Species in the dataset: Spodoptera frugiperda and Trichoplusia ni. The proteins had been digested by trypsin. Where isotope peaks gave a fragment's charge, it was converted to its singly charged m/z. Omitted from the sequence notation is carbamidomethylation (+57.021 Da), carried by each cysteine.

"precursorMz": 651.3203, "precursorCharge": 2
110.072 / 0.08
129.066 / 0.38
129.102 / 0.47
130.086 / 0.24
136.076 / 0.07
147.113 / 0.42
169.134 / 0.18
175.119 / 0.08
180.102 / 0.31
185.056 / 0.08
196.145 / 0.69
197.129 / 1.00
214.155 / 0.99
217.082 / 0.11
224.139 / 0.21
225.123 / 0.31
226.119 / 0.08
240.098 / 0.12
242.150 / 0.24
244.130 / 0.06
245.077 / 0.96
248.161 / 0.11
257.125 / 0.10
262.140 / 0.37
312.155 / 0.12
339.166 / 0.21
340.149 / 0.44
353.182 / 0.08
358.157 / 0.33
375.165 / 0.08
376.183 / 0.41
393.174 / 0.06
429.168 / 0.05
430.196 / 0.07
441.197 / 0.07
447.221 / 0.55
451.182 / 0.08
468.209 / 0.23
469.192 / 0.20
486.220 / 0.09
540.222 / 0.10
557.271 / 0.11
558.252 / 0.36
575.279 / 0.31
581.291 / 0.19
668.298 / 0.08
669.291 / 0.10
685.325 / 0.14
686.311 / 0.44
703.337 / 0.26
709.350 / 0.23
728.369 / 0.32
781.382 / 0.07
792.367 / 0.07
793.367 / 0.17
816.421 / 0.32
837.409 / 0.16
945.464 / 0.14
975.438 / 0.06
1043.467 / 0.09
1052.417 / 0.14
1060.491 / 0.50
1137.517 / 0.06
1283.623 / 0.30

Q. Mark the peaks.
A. 129.102: y1-H2O; 130.086: y1-NH3; 147.113: y1; 214.155: a2; 217.082: internal DE-CO; 224.139: b2-H2O; 225.123: b2-NH3; 242.150: b2; 244.130: y2-H2O; 245.077: internal DE; 257.125: internal QQ; 262.140: y2; 339.166: b3-H2O; 340.149: b3-NH3; 376.183: y3; 430.196: y4-NH3; 447.221: y4; 468.209: b4-H2O; 469.192: b4-NH3; 486.220: b4; 557.271: y5-H2O; 558.252: y5-NH3; 575.279: y5; 581.291: b5-H2O; 685.325: y6-H2O; 686.311: y6-NH3; 703.337: y6; 709.350: b6-H2O; 816.421: y7; 837.409: b7-H2O; 945.464: y8; 1043.467: y9-NH3; 1060.491: y9; 1137.517: b10-H2O

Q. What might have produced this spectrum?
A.
- QIDELQQANDK - very high, 99%

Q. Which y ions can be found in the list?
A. y1, y2, y3, y4, y5, y6, y7, y8 and y9.

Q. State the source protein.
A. LOW QUALITY PROTEIN: myosin heavy chain, non-muscle (LOC118264677, A0A9R0E7Q1, Spodoptera frugiperda), residues 1407 to 1417 (other genes whose proteins hold it: 2).

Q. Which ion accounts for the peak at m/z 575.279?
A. The signal at m/z 575.279 is annotated y5: the last 5 residues (QANDK), charge 1+.